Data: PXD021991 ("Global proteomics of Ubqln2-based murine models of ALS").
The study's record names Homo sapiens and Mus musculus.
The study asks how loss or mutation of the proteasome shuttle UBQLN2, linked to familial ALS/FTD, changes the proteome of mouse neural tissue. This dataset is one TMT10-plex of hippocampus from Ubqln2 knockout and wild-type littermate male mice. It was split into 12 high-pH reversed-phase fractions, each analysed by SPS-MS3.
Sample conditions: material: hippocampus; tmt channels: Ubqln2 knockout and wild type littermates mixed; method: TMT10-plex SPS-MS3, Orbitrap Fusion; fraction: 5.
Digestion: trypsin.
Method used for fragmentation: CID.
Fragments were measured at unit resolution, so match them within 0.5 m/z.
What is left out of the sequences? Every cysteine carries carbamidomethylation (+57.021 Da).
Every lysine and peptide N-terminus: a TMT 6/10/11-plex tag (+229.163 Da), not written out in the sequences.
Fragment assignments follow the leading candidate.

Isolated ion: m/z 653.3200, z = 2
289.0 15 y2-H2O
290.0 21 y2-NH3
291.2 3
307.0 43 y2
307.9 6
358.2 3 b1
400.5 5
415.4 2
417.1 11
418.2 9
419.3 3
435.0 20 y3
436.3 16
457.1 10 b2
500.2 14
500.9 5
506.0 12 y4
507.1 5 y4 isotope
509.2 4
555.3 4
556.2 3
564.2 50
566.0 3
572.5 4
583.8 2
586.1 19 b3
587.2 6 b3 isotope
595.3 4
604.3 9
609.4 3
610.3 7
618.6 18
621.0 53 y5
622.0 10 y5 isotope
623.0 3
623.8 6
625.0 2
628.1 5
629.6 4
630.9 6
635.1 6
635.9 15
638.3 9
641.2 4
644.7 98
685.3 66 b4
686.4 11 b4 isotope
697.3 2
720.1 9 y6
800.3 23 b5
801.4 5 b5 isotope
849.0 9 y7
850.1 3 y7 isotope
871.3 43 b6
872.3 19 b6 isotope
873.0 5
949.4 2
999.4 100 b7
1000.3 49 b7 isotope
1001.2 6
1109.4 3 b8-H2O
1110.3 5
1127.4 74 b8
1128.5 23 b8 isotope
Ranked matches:
#1 QVEVDAQQC (firm, 99%)
Elemental formula: C50[13C]4H89N14[15N]O20S
Precursor error: +1.6 ppm
Share of listed intensity explained: 64%
Precursor neutral mass: 1304.625 Da
Cleavage: one end was not made by the enzyme
Stretches of unproven order: none